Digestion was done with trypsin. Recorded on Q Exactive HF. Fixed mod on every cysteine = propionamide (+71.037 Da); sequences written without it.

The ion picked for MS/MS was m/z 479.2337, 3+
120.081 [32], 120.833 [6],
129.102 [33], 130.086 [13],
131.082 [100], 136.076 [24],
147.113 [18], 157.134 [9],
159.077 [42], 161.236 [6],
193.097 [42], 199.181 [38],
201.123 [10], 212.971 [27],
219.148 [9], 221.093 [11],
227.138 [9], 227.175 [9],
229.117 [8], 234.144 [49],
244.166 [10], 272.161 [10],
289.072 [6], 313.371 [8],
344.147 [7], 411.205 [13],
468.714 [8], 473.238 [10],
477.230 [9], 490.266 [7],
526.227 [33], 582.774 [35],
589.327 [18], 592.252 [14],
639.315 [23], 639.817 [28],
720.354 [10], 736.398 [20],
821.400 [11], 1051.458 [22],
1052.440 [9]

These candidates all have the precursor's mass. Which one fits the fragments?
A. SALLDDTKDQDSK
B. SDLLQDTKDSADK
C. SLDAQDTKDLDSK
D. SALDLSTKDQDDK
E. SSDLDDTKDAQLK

A.

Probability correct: 99%
Labelled peaks: y1-H2O = 129.102, y1-NH3 = 130.086, a2 = 131.082, y1 = 147.113, b2 = 159.077, int. LL-CO = 199.181, int. LD-CO = 201.123, int. LL = 227.175, int. LD = 229.117, y2 = 234.144, a3 = 244.166, b3 = 272.161, int. LDD = 344.147, y7 2+ = 411.205, y8 2+ = 468.714, prec-H2O 3+ = 473.238, y4 = 477.230, y9 2+ = 526.227, y10 2+ = 582.774, y5 = 592.252, y11 2+ = 639.315, y11 2+ 13C = 639.817, y6 = 720.354, y7 = 821.400, y9 = 1051.458